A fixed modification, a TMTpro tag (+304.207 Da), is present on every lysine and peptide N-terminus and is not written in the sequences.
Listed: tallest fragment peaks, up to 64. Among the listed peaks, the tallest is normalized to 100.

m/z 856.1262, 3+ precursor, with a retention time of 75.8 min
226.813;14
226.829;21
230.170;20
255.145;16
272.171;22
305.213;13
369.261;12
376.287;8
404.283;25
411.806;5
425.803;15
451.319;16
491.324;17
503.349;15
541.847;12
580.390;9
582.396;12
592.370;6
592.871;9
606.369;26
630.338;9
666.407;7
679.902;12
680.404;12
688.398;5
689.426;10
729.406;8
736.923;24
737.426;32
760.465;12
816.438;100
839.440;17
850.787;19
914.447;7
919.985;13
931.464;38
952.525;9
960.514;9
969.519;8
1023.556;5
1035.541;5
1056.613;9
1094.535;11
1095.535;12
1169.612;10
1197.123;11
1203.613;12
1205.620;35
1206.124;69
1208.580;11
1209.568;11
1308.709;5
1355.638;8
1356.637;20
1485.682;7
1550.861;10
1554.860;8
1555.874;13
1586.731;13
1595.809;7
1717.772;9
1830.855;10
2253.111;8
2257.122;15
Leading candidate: KLMTEFNYN(+0.98)SVMQVPR
Assignment confidence: 99%
Close rivals: none
Mass error: -0.5 ppm
Bonds covered: 12 of 15
Precursor neutral mass: 2565.357 Da
Residues the ladder does not order: M12-V14, P15-R16
Fragment assignments: y7 = 816.438 | y8 = 931.464 | b7^2 isotope = 737.426 | b5^2 = 606.369 | b7^2 = 736.923 | y2 = 272.171 | b3^2 = 491.324 | y2-17 = 255.145 | b2^2 = 425.803 | cleaved tag = 305.213 | y9 isotope = 1095.535 | b6^2 isotope = 680.404 | b6^2 = 679.902 | b1^2 = 369.261 | b4^2 = 541.847 | y9 = 1094.535 | y10 = 1208.580 | y5 = 630.338 | b11-17^2 = 960.514 | y11 = 1355.638 | y6 = 729.406 | y8-17 = 914.447

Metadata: Protease: trypsin. Run on Orbitrap Fusion Lumos.